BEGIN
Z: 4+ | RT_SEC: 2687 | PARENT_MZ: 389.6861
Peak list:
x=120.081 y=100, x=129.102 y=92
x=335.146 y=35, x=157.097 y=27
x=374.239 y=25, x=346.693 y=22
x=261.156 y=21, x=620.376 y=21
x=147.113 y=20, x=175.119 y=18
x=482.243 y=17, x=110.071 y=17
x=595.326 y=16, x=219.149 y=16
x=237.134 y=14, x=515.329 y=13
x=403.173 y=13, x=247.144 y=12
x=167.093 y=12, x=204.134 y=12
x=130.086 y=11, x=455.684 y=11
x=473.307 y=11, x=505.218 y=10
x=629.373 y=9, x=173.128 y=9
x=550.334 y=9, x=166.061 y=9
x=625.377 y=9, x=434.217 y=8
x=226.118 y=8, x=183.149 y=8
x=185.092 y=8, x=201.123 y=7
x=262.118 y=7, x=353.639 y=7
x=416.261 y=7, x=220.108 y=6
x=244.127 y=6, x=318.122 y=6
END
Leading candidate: VHC[Carbamidomethyl]DVH[Carbamidomethyl]FGLVC[Carbamidomethyl]R (more likely than not); VHC[Carbamidomethyl]D[Carbamidomethyl]VHFGLVC[Carbamidomethyl]R (less likely)
Measured neutral mass: 1554.715 Da
Annotation for the first candidate: imm. H = 110.071, imm. F = 120.081, y_1 = 175.119, b_2 = 237.134, y_2-17 = 318.122, y_2 = 335.146, b_6^2 = 403.173, y_3 = 434.217, b_8^2 = 505.218

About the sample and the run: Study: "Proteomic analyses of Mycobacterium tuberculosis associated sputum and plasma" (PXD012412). The study's record names Mycobacterium tuberculosis and Homo sapiens. Proteomic survey of sputum and blood plasma from people with active tuberculosis, latent tuberculosis and healthy individuals, aiming to find biomarkers that distinguish infection outcomes. Proteolysis was carried out with trypsin. Spectra from Q Exactive, fragmentation method HCD.